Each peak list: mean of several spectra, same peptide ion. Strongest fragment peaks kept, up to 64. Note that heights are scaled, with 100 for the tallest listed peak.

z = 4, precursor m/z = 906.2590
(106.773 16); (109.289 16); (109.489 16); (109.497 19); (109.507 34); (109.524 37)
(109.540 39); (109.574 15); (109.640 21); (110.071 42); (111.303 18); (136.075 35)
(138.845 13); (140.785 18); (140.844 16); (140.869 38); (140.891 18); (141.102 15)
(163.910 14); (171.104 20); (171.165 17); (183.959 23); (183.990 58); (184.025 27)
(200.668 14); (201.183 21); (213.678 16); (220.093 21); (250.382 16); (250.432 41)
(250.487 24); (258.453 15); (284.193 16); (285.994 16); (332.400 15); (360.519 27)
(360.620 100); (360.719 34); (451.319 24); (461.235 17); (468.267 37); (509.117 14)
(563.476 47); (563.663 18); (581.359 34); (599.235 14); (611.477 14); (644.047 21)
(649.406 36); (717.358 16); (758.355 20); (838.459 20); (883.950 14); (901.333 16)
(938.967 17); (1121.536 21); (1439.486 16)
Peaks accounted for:
- imm. H, 110.07
- imm. Y, 136.08
- y1, 451.32
- b1, 468.27
- b2, 581.36
- y3, 649.41
- b5, 838.46
- b13 2+, 883.95
Sequence: (itraq8)-YLAGETFTLTDLHHIPAIQYLLGTPTK(itraq8)
Probability correct: 60%

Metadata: Organism(s): Arabidopsis thaliana. Dissociation method: HCD.